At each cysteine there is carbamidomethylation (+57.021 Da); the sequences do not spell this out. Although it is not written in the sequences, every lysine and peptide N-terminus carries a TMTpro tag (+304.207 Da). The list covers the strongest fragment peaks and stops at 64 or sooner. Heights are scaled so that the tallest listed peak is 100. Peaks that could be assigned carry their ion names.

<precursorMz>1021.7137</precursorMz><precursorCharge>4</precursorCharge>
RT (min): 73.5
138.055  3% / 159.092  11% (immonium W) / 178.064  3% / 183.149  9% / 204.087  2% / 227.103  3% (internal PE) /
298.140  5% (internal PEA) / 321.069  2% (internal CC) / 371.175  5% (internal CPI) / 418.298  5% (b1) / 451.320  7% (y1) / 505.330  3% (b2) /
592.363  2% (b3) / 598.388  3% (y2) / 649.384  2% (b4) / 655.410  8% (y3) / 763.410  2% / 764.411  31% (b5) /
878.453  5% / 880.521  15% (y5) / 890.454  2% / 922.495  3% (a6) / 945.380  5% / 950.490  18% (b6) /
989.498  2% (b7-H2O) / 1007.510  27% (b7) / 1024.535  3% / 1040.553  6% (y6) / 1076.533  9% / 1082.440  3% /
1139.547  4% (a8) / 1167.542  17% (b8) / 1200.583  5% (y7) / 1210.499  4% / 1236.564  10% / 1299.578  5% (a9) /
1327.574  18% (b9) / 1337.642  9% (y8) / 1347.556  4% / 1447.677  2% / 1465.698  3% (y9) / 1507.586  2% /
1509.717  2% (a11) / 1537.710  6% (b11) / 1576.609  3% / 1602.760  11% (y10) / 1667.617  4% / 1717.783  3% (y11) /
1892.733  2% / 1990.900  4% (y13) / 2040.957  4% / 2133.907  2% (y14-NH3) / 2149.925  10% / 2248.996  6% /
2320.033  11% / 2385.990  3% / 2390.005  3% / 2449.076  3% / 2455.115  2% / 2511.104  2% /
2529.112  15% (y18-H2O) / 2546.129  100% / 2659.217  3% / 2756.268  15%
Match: LSSGDWGCCPIPEAVCCLDHQHCCPQGFK
Certainty: near certain, 99%
Modified residues: only the fixed ones
Chemical formula: C160[13C]14H265N45[15N]4O52S6
Theoretical neutral mass: 4082.8274 Da
Precursor mass error: -0.4 ppm
Intensity explained: 52%
Protein: Granulin precursor (Grn, A0ABK0M0I1)
Residues: 392-420
Species: Rattus norvegicus
Observed mass: 4082.826 Da
Stretches of unproven order: P10-I11, P12-C16, C17-L18, P25-Q26

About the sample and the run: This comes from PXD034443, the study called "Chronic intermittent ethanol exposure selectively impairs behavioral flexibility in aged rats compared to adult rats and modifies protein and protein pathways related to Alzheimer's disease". The sample analysed here came from Rattus norvegicus. Sample details: material: hippocampus; time: aged (70 weeks old at start); tmt mix: ethanol gavage and water gavage rats; fraction: 1. Proteins were subjected to digestion with trypsin. Mass spectrometer used: Q Exactive HF.